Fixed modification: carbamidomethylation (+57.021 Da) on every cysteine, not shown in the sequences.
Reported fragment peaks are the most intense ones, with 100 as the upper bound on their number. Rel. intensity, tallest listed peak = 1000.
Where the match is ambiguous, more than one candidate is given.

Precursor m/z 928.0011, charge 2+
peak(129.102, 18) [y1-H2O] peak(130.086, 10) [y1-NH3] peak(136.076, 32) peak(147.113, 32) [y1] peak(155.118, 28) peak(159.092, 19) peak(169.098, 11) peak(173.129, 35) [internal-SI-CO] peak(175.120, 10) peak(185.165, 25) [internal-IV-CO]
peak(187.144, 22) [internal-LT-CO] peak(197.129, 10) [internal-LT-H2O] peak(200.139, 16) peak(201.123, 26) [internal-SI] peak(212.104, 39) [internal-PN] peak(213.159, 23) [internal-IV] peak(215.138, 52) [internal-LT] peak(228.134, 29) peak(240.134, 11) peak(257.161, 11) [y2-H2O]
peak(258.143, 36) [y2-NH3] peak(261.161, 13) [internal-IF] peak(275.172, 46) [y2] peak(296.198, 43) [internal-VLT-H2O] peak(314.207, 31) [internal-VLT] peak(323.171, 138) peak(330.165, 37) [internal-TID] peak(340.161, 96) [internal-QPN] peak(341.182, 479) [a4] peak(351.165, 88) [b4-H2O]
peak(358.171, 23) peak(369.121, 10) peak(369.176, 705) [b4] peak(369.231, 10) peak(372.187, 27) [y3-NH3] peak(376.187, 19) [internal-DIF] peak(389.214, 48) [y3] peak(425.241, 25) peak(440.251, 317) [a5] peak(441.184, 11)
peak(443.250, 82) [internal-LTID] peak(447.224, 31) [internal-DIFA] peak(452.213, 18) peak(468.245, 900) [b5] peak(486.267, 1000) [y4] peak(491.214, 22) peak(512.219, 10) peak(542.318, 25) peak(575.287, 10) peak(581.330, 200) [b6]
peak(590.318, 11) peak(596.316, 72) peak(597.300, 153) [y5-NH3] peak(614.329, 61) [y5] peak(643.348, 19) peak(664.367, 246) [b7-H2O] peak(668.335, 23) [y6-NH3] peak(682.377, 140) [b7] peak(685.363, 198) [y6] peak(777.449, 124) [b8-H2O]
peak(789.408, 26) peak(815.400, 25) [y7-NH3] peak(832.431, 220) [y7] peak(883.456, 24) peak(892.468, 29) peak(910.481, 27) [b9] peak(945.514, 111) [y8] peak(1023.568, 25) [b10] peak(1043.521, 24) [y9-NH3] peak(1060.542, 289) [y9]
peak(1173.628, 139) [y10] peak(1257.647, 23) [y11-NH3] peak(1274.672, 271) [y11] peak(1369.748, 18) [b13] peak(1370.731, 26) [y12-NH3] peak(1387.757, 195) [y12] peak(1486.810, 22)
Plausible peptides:
1. (-17.03)-QGSIVLTIDIFAQPNQK	very high, 99%
Modified residues: cyclisation to pyroglutamate on the N-terminus | Molecular formula: C84H135N21O26 | Calculated monoisotopic mass: 1853.9887 Da | Explained intensity: 91% | Cleavages seen: 13 of 16 | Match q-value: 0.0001 | Protein match: Apolipophorin (PSYICH_LOCUS3168, A0A9P0CET2) | Precursor neutral mass: 1853.988 Da

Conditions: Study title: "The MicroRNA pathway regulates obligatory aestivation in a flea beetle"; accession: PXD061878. Organism of origin: Psylliodes chrysocephalus. Recorded for this sample: material: whole body, adult females (pool of 4). Protease for the digest: trypsin. The instrument was Q Exactive, and the fragmentation method was HCD.